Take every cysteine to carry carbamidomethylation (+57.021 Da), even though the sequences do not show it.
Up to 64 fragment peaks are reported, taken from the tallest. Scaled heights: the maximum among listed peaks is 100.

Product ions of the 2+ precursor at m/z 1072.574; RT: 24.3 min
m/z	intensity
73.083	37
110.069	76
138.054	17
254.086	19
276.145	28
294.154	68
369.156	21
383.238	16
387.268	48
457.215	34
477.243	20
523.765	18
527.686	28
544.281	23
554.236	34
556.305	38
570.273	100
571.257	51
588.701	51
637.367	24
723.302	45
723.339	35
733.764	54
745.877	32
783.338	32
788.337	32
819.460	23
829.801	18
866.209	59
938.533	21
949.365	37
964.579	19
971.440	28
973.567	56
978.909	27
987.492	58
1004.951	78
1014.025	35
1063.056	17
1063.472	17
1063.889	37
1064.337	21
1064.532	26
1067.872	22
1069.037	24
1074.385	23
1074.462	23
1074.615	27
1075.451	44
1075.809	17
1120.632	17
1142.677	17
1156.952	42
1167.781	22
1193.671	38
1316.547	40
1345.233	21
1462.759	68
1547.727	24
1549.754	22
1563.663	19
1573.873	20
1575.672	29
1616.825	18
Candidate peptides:
  HGVYNPDKIFGVTTLDIVR: 0.90
PTMs: none; Theoretical neutral mass: 2143.1426 Da; Protein: Malate dehydrogenase (MDH2, F6TYW4); Protein positions: 158-176; Protein's organism: Equus caballus; Order taken from the database: H1-V3, P6-D7, K8-I9, G11-D16, I17-R19
Matched peaks:
imm H: 110.069
b3-H2O: 276.145
b3: 294.154
y3: 387.268
b4: 457.215
b5-NH3: 554.236
b5: 571.257
b7: 783.338
y9: 973.567
y10: 1120.632
y14: 1573.873

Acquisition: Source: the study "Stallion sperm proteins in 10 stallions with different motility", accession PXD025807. The sample was taken from Equus caballus. Sample conditions: material: spermatozoa; method: reversed-phase UHPLC, positive ESI, Q-TOF, auto MS/MS, label-free. Proteins were cut into peptides with trypsin. Fragmentation mode: CID.